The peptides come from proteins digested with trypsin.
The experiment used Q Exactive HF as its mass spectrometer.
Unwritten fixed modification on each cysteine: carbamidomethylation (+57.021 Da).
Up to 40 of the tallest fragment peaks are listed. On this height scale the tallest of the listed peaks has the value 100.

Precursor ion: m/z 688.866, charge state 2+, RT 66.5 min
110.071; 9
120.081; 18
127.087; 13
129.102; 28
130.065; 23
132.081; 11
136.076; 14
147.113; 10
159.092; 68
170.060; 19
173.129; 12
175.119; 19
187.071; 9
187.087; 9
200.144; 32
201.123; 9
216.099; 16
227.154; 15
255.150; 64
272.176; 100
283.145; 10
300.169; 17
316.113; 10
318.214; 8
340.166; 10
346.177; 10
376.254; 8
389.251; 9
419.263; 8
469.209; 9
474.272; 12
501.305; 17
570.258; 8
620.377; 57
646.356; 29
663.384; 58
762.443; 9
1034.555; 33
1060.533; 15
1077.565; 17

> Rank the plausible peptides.
WLGEEVPFTK[Carbamyl]K (0.90)

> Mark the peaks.
120.081 = immonium F, 129.102 = y1-H2O, 147.113 = y1, 159.092 = immonium W, 187.071 = int GE, 272.176 = a2, 300.169 = b2, 316.113 = int GEE, 318.214 = y2, 346.177 = int PFT, 419.263 = y3, 646.356 = y5-NH3, 663.384 = y5, 762.443 = y6, 1060.533 = y9-NH3, 1077.565 = y9

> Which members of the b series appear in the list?
b2.

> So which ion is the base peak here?
The ion observed at m/z 272.176 is a2. It represents the first 2 residues (WL), charge 1+, minus CO.